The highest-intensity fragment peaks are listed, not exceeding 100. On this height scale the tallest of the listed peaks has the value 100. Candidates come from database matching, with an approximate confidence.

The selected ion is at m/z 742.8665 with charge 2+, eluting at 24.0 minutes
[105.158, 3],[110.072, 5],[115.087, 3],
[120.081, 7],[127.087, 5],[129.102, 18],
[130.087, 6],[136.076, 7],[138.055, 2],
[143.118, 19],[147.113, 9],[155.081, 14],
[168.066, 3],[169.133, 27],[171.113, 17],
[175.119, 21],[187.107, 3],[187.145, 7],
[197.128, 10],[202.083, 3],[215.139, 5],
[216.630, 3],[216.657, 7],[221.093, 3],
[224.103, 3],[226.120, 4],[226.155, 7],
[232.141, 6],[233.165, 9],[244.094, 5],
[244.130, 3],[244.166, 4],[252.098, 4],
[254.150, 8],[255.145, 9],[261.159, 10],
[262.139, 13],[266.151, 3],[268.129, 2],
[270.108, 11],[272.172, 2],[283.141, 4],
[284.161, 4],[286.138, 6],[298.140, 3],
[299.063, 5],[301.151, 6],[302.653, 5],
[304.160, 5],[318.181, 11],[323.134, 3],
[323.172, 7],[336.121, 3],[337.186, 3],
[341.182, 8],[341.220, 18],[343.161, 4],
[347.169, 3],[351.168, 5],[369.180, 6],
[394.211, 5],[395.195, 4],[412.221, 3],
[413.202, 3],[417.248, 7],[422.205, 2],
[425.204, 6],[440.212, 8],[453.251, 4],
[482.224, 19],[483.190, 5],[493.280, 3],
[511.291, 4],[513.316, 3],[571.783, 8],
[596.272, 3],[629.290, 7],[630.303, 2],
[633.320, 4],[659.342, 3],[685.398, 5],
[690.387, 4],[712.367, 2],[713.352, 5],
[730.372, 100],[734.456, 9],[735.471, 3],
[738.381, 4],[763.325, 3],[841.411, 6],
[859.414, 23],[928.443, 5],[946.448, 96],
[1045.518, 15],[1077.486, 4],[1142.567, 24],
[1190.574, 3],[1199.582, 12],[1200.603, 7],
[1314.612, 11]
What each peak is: y(1) +R = 175.119, y(2) +E = 304.160, y(3) +L = 417.248, y(5) +SE = 633.320, y(6) +P = 730.372, y(7) +E = 859.414, y(8) +S = 946.448, y(9) +V = 1045.518, y(10) +P = 1142.567, y(10)++ = 571.783, y(11) +G = 1199.582, y(12) +D = 1314.612, b(2) +VA = 171.113, b(3) +D = 286.138, b(4) +G = 343.161, b(5) +P = 440.212, y(6)-H2O = 712.367, y(6)-NH3 = 713.352, y(7)-H2O = 841.411, y(8)-H2O = 928.443, b(3)-H2O = 268.129, b(5)-H2O = 422.205, a(2) = 143.118, a(5) = 412.221, int GP-CO = 127.087, int GP = 155.081, int PV-CO = 169.133, int VS = 187.107, int PV = 197.128, int ADG = 244.094, int GPV = 254.150, int PVS-H2O = 266.151, int DGP = 270.108, int PVS = 284.161, int GPVS = 341.182, int PVSE = 413.202
Possible identities:
1) VADGPVSEPSELER, confident, 99%
PTMs: none
Theoretical neutral mass: 1483.7155 Da
Mass error: +2.0 ppm
Explained intensity: 59%
Cleavages seen: 11 of 13
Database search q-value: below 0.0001

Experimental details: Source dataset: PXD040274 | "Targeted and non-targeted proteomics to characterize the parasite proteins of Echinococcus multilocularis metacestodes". Derived from Echinococcus multilocularis. The sample was digested using trypsin. The fragmentation method was HCD.